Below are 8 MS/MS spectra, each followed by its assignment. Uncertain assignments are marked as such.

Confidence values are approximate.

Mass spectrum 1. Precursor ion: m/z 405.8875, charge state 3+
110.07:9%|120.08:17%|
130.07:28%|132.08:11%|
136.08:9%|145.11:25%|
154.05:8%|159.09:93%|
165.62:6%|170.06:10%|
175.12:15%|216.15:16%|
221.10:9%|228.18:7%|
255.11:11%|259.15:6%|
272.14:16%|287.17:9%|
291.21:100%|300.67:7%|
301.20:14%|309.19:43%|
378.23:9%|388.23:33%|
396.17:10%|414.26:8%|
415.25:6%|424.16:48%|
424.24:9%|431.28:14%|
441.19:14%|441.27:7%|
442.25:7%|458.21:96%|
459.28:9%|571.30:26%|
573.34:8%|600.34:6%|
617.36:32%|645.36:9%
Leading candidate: [iTRAQ4plex]-RGTWIWN[Ammonia-loss]R
How sure: favoured, 75%
Fragment annotation: y1 175.12 | y2 272.14 | y3 458.21 | y4 571.30 | b3 459.28 | b4 645.36 | y2-NH3 255.11 | y3-NH3 441.19 | y3-NH3^2 221.10 | b3-H2O 441.27 | b3-NH3 442.25 | a3 431.28 | a4 617.36 | immonium W 159.09 | whole tag 145.11

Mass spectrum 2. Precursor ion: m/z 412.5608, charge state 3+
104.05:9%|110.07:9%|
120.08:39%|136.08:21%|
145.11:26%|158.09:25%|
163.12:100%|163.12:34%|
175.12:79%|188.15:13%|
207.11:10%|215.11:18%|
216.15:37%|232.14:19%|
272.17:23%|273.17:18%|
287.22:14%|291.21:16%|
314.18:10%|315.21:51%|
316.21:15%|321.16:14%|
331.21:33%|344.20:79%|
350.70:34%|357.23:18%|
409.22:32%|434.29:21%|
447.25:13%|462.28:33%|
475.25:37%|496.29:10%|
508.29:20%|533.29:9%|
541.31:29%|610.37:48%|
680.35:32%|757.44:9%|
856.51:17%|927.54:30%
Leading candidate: [iTRAQ4plex]-GAAMVT[Dehydrated]AVAYR
How sure: probable, 85%
Fragment annotation: y1 175.12 | y3 409.22 | y4 508.29 | b2 273.17 | b3 344.20 | b4 475.25 | y1-NH3 158.09 | y2-NH3 321.16 | a3 316.21 | a4 447.25 | immonium M 104.05 | immonium Y 136.08 | whole tag 145.11

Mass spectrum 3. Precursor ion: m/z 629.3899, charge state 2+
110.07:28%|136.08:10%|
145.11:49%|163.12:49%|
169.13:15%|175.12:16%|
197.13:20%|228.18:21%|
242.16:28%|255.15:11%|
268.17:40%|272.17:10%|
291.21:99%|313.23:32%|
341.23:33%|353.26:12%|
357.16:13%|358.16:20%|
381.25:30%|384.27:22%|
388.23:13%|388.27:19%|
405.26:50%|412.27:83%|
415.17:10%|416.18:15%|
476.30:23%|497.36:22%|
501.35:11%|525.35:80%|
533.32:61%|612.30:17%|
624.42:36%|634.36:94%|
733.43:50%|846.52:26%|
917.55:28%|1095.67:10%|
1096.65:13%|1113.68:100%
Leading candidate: [iTRAQ4plex]-PVALVTGANK[iTRAQ4plex]
How sure: secure, 99%
Fragment annotation: y1 291.21 | y2 405.26 | y3 476.30 | y4 533.32 | y5 634.36 | y6 733.43 | y7 846.52 | y8 917.55 | b1 242.16 | b2 341.23 | b3 412.27 | b4 525.35 | b5 624.42 | y2-NH3 388.23 | a2 313.23 | a3 384.27 | a4 497.36 | whole tag 145.11

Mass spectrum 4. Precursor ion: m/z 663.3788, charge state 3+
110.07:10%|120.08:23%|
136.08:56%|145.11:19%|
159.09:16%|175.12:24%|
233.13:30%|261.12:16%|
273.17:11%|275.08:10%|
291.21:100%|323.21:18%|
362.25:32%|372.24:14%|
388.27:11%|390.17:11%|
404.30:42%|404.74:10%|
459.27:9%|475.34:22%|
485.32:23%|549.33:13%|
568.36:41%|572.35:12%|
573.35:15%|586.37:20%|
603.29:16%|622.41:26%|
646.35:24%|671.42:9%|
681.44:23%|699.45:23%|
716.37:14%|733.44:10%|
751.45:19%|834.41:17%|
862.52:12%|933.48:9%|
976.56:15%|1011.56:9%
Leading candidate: [iTRAQ4plex]-QVLTLYNPYEFALK[iTRAQ4plex] isolated at M+1
How sure: secure, 99%
Fragment annotation: y1 291.21 | y2 404.30 | y3 475.34 | y4 622.41 | y5 751.45 | y7 1011.56 | b1 273.17 | b2 372.24 | b3 485.32 | b4 586.37 | b5 699.45 | b6 862.52 | b7 976.56 | y5-H2O 733.44 | b4-H2O 568.36 | b5-H2O 681.44 | internal-PY-CO 233.13 | internal-PY 261.12 | internal-PYE 390.17 | immonium F 120.08 | immonium Y 136.08 | whole tag 145.11

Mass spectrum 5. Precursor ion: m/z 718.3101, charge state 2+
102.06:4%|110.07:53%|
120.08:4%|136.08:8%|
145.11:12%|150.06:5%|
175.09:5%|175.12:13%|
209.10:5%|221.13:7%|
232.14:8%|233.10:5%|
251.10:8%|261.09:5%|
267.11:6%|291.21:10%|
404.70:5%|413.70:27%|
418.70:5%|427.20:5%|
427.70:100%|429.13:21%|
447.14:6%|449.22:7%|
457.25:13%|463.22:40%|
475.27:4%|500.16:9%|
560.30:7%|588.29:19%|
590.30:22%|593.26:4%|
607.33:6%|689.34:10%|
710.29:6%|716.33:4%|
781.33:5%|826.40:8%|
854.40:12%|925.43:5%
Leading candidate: [iTRAQ4plex]-PSQMEHAMETM
How sure: secure, 99%
Fragment annotation: y1 150.06 | y2 251.10 | b3 457.25 | b4 588.29 | b6 854.40 | b6^2 427.70 | b7 925.43 | b7^2 463.22 | b9^2 593.26 | y2-H2O 233.10 | b6-H2O^2 418.70 | a4 560.30 | a6 826.40 | internal-HA 209.10 | internal-ME 261.09 | internal-EH 267.11 | immonium E 102.06 | immonium H 110.07 | whole tag 145.11

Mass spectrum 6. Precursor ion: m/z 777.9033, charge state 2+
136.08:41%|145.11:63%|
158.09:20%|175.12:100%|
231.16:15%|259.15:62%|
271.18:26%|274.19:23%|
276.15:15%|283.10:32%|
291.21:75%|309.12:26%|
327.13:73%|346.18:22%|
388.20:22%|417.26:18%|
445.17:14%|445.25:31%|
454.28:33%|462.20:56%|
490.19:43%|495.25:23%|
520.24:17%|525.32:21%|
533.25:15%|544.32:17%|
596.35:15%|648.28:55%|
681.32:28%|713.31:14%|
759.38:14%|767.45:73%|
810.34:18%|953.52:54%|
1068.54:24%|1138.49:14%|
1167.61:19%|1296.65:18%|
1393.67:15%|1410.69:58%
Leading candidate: [iTRAQ4plex]-NEVDADVINAGK[iTRAQ4plex] plus a sodium ion in place of a proton (+21.982 Da), site not determined
How sure: probable, 90%
Fragment annotation: y1 291.21 | y8 953.52 | y9 1068.54 | y10 1167.61 | y11 1296.65 | b1 259.15 | b2 388.20 | b6 810.34 | y1-NH3 274.19 | a1 231.16 | whole tag 145.11

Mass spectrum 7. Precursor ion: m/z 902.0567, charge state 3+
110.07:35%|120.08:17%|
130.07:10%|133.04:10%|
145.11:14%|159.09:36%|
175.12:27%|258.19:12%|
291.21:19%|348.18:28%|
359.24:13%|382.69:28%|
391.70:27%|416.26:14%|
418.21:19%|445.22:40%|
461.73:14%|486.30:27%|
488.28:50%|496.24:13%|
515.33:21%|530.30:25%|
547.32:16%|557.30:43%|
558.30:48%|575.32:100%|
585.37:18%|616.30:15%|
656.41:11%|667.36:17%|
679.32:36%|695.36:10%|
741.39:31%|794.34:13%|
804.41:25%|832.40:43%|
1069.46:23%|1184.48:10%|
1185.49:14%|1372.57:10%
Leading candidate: [iTRAQ4plex]-N[Deamidated]GAGLHSASSC[Carbamidomethyl]FWDSSTDGSC[Carbamidomethyl]TVR
How sure: probable, 85%
Fragment annotation: y1 175.12 | y6 679.32 | y7 794.34 | y10 1069.46 | y11 1184.48 | b4 445.22 | b5 558.30 | b6 695.36 | b6^2 348.18 | b7^2 391.70 | y22-H2O^2 1185.49 | b7-H2O^2 382.69 | b8-H2O^2 418.21 | b9-H2O^2 461.73 | a5 530.30 | a6 667.36 | immonium H 110.07 | immonium F 120.08 | immonium C(cam) 133.04 | immonium W 159.09 | whole tag 145.11

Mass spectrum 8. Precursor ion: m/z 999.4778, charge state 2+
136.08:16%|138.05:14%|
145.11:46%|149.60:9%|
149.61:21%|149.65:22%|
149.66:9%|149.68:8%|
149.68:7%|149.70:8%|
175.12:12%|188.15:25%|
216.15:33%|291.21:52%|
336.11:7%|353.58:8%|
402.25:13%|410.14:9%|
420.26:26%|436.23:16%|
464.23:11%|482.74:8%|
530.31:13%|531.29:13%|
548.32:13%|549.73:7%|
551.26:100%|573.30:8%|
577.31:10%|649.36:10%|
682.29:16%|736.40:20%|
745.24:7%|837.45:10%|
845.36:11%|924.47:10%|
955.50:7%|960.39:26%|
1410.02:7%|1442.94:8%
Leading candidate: [iTRAQ4plex]-AYGDMYDLSTSTQEK[iTRAQ4plex] isolated at M+1
How sure: secure, 99%
Fragment annotation: y1 291.21 | y2 420.26 | y3 548.32 | y4 649.36 | y5 736.40 | y6 837.45 | y7 924.47 | b1 216.15 | b3 436.23 | b4 551.26 | b5 682.29 | b6 845.36 | b7 960.39 | y2-H2O 402.25 | y3-H2O 530.31 | y3-NH3 531.29 | a1 188.15 | internal-DMY 410.14 | immonium Y 136.08 | whole tag 145.11

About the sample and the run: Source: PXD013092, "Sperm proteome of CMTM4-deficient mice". The sample derives from Mus musculus. Experimental condition: material: sperm; itraq mix: Cmtm4 knockout and wild type. enzyme=trypsin. Source instrument: Q Exactive.